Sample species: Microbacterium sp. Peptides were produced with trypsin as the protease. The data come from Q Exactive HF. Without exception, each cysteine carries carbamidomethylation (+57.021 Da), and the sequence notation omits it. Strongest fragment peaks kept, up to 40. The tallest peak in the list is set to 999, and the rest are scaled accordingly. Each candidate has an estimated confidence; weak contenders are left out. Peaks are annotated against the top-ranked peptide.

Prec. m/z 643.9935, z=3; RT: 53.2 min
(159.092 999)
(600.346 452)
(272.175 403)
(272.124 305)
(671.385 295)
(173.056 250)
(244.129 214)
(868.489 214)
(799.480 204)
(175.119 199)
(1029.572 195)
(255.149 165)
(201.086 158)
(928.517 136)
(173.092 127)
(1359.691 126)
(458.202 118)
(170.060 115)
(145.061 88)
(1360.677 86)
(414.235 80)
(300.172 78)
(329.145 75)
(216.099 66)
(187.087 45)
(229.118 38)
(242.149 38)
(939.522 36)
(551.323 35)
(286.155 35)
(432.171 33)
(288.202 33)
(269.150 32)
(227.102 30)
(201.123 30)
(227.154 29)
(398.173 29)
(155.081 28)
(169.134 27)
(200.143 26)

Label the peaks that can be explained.
175.119 -> y1+ +R; 600.346 -> y5+; 671.385 -> y6+ +A; 799.480 -> y7+ +K; 928.517 -> y8+ +E; 1029.572 -> y9+ +T; 1359.691 -> y12+ +DSQ; 173.056 -> b2+ +DG; 272.124 -> b3+ +V; 458.202 -> b4+ +W; 145.061 -> a2+; 244.129 -> a3+; 201.123 -> internal ID-CO; 216.099 -> internal SQ; 229.118 -> internal ID; 272.175 -> internal WI-CO; 286.155 -> internal VW; 300.172 -> internal WI; 432.171 -> internal DSQT; 159.092 -> Imm-W

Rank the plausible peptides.
DGVWIDSQTEKAPNLTR
Confidence in the match: confident, 99%